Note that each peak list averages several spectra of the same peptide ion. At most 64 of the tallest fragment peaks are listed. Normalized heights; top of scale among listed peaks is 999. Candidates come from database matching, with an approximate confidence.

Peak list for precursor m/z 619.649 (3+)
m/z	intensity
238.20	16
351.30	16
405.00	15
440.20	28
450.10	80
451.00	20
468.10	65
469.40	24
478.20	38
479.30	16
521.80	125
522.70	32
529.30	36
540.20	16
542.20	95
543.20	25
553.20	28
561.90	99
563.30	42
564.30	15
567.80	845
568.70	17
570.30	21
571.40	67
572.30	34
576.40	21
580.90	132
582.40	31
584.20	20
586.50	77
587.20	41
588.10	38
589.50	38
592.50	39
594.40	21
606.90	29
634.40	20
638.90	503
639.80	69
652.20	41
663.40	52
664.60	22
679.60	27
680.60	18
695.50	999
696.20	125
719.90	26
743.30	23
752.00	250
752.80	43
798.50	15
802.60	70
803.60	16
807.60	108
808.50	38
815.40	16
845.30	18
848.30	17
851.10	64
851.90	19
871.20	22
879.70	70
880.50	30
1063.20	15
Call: VGPTLIAYSM[Oxidation]EHPGAAAR
Estimated confidence: very high, 99%
Calculated monoisotopic mass: 1855.9251 Da; Matched intensity: 62%
Ions assigned: y_6 (542.20), y_9++ (478.20), y_10++ (521.80), y_12++ (638.90), y_13++ (695.50), y_14++ (752.00), y_16+++ (567.80), b_5 (468.10), b_7 (652.20), b_5-H2O (450.10), b_6-H2O (563.30), b_5-H2O M+1 (451.00), y_6 M+1 (543.20), b_6-H2O M+1 (564.30)

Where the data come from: Sample source (organism): Escherichia coli. Spectra were acquired by CID fragmentation. The fragment scans are low resolution (about ±0.5 m/z).